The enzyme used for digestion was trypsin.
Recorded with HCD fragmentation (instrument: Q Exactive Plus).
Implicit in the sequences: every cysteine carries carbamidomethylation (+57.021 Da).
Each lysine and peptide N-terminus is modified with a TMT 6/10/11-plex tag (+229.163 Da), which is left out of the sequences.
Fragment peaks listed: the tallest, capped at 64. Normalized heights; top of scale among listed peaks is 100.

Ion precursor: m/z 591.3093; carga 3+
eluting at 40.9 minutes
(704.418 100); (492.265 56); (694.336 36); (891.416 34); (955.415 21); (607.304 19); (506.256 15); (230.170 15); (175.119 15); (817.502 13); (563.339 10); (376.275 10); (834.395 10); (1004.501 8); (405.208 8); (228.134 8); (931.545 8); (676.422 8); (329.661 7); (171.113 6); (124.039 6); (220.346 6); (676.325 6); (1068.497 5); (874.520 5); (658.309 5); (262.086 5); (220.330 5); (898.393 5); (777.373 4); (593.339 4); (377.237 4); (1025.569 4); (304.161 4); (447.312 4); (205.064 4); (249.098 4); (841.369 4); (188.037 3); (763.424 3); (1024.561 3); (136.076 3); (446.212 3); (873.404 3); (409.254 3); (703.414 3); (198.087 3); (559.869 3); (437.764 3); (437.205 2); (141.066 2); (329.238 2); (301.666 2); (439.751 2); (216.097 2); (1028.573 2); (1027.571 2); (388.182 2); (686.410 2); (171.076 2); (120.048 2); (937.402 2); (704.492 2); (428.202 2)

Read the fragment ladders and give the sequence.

The precursor sits at m/z 591.3093 with charge 3+, so the neutral mass is 1770.906 Da.

From a start of water plus a proton (19.018), the y ions read from the C-terminal end:
y1 175.119: +156.101 = R
y2 304.161: +129.042 = E
y3 405.208: +101.047 = T
y4 506.256: +101.048 = T
y5 607.304: +101.048 = T
y6 694.336: +87.032 = S
y7 841.369: +147.033 = M(+15.99)
y8 898.393: +57.024 = G
y9 955.415: +57.022 = G
y10 1068.497: +113.082 = L/I
The whole peptide (MH+) lies 703.42 above the last y ion, matching a stretch of undetermined residues

b fragments, read from the N-terminus, starting with one proton (1.007):
b1 377.237: +376.230 = F with the terminal +229.16
b2 492.265: +115.028 = D
b4 704.418: +212.153 = maybe L/I + V; order not shown
b5 817.502: +113.084 = L/I
b6 874.520: +57.018 = G
b7 931.545: +57.025 = G

These steps get as far as FD{212.153}LGGM(+15.99)STTTER, leaving the gaps open. Any L could be I.

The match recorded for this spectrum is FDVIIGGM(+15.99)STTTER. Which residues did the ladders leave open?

VI weighs 212.152, for the gap of 212.153.
Peptide mass: 1770.902 Da (calculated).

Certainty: secure, 99%
What each peak is: 171.113: internal IG; 175.119: y1; 205.064: internal GM(+15.99); 228.134: internal IGG; 230.170: tag ion; 262.086: internal GGM(+15.99); 304.161: y2; 377.237: b1; 388.182: y3-NH3; 405.208: y3; 492.265: b2; 506.256: y4; 563.339: a3; 607.304: y5; 676.325: y6-H2O; 676.422: a4; 686.410: b4-H2O; 694.336: y6; 704.418: b4; 777.373: y7-CH4SO; 817.502: b5; 834.395: y8-CH4SO; 841.369: y7; 874.520: b6; 891.416: y9-CH4SO; 898.393: y8; 931.545: b7; 937.402: y9-H2O; 955.415: y9; 1004.501: y10-CH4SO; 1068.497: y10